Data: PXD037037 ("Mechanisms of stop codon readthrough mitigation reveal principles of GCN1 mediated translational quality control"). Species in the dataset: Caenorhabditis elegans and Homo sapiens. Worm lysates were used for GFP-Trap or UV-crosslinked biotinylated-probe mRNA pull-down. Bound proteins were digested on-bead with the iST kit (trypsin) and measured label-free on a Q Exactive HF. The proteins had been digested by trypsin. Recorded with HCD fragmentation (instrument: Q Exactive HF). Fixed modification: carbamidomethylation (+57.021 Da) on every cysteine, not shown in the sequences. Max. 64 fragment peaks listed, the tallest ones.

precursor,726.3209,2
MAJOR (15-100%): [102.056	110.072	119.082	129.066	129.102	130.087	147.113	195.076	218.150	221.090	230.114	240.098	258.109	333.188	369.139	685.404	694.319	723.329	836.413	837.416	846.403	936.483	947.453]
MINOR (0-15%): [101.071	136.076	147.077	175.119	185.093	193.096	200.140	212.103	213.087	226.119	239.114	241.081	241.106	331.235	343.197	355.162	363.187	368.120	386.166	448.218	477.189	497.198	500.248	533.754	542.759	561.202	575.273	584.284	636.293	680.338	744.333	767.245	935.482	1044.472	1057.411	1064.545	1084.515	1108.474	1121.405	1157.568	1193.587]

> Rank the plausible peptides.
* GYM[+15.9949]HTCPQ[+0.9840]ELAK (confidence 0.95)

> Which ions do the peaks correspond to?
{"147.113": "y1", "218.150": "y2", "331.235": "y3", "846.403": "y7", "947.453": "y8", "1084.515": "y9", "542.759": "y9^2", "221.090": "b2", "1121.405": "b9", "561.202": "b9^2", "129.102": "y1-H2O", "130.087": "y1-NH3", "200.140": "y2-H2O", "533.754": "y9-H2O^2", "1057.411": "b9-CH4SO", "193.096": "a2", "694.319": "p-CH4SO^2", "102.056": "Imm-E", "110.072": "Imm-H", "136.076": "Imm-Y"}

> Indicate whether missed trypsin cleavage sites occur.
Zero.

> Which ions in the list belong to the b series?
b2 and b9.

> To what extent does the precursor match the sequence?
Against the calculated m/z of 726.3183, the error is +3.6 ppm.

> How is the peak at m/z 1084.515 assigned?
m/z 1084.515 corresponds to y9, i.e. the last 9 residues (HTCPQELAK), charge 1+.